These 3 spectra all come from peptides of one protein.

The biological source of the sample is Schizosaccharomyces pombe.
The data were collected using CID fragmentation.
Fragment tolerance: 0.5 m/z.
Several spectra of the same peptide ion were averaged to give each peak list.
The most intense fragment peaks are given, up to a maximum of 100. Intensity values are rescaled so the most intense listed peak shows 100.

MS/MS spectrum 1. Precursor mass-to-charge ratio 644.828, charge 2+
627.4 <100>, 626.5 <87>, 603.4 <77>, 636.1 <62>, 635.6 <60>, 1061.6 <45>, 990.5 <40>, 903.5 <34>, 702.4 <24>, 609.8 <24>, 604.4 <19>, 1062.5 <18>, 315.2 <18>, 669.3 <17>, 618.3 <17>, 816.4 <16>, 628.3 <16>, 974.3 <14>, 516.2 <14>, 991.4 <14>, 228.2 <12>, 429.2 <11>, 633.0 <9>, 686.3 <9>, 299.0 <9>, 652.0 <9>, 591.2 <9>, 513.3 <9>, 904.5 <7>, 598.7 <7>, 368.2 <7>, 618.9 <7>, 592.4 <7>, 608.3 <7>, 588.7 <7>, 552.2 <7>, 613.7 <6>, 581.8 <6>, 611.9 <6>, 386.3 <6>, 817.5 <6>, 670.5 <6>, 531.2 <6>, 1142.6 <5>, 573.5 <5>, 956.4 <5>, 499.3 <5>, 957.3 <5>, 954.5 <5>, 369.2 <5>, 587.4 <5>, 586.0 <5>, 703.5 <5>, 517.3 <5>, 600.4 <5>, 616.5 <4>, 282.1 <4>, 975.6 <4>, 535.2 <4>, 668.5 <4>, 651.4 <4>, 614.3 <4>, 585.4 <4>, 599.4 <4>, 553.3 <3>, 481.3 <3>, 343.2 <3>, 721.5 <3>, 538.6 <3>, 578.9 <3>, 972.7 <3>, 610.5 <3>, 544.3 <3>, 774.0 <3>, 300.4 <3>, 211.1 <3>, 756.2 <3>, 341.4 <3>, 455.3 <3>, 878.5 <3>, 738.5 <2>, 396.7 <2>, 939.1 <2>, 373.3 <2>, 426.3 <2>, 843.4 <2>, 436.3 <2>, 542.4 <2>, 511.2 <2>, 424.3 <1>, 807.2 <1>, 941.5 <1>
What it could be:
1. LNASSNVSSNPAK | 99%
Assigned peaks: 603.4: y6; 636.1: precursor-H2O^2; 1061.6: y11; 990.5: y10; 903.5: y9; 702.4: y7; 604.4: y6 13C; 1062.5: y11 13C; 315.2: y3; 669.3: b7-NH3; 816.4: y8; 516.2: y5; 991.4: y10 13C; 228.2: b2; 429.2: y4; 686.3: b7; 904.5: y9 13C; 368.2: b4-H2O; 386.3: b4; 817.5: y8 13C; 1142.6: b12; 956.4: b10-H2O; 499.3: y5-NH3; 587.4: b6; 703.5: y7 13C; 517.3: y5 13C; 282.1: b3-NH3; 211.1: b2-NH3; 455.3: b5-H2O; 843.4: b9-NH3

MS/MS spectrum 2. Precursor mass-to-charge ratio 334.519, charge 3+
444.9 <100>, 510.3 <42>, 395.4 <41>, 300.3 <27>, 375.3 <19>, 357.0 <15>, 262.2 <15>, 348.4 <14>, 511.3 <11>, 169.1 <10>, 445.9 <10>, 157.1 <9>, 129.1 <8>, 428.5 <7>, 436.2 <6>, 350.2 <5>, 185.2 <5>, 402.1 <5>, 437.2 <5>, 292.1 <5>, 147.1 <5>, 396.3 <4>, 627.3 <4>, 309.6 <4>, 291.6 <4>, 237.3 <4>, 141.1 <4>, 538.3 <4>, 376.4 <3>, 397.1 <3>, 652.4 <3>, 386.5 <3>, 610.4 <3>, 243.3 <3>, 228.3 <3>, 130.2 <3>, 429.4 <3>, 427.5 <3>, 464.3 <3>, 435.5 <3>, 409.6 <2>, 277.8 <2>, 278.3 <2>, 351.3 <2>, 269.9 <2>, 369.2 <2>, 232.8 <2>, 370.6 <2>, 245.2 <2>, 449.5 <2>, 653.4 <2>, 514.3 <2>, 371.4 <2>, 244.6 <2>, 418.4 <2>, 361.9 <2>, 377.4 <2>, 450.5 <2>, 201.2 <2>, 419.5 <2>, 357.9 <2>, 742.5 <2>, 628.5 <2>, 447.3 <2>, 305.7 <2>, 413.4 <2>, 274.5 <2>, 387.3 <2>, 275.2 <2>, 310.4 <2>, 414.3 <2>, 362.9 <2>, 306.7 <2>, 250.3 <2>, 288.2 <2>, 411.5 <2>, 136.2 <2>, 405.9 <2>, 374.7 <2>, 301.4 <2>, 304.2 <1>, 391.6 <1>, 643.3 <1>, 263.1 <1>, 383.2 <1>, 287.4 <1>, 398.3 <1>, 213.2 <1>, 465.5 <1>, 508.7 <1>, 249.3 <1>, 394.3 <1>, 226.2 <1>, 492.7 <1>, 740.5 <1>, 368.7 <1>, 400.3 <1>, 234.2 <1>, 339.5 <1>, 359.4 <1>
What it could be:
1. LVHNYLDK | 99%
Assigned peaks: 444.9: y7^2; 395.4: y6^2; 375.3: y3; 262.2: y2; 129.1: y1-H2O; 350.2: b3; 185.2: a2; 147.1: y1; 627.3: b5; 538.3: y4; 376.4: y3 13C; 652.4: y5; 464.3: b4; 232.8: b4^2

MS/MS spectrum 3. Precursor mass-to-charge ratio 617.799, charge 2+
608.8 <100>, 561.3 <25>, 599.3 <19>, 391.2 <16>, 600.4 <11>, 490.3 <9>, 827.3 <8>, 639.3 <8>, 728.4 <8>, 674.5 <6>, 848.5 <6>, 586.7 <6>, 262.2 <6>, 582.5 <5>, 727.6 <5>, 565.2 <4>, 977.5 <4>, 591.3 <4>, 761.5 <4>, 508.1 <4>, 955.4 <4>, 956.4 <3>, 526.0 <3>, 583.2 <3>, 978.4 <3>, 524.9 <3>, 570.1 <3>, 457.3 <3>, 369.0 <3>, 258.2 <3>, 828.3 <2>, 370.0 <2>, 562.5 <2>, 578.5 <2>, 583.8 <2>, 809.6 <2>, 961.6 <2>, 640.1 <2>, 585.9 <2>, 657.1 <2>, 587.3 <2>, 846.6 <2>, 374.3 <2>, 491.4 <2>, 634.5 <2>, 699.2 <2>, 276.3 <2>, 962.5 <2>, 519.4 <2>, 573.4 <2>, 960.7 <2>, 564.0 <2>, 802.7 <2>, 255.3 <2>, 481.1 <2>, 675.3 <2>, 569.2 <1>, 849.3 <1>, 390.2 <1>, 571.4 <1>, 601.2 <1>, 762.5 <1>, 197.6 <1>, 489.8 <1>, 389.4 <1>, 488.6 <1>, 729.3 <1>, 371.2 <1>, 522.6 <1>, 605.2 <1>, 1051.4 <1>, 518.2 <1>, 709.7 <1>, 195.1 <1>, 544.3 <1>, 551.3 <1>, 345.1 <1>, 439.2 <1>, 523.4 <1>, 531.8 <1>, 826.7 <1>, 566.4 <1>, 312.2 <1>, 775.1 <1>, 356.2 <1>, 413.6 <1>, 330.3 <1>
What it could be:
1. QEESSIAVESR | 99%
Assigned peaks: 608.8: precursor-H2O^2; 561.3: y5 or b5; 391.2: y3; 490.3: y4; 827.3: b8-NH3; 728.4: b7-NH3; 848.5: y8; 262.2: y2; 977.5: y9; 761.5: y7; 955.4: b9-H2O; 978.4: y9 13C; 457.3: b4-NH3; 258.2: b2; 828.3: b8-NH3 13C; 374.3: y3-NH3; 491.4: y4 13C; 762.5: y7 13C; 729.3: b7-NH3 13C

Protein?
PWWP domain-containing protein2 (pdp2, O94312).

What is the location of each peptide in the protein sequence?
QEESSIAVESR (17-27), LNASSNVSSNPAK (281-293), LVHNYLDK (375-382).

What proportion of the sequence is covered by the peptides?
32 of its 568 residues (6%).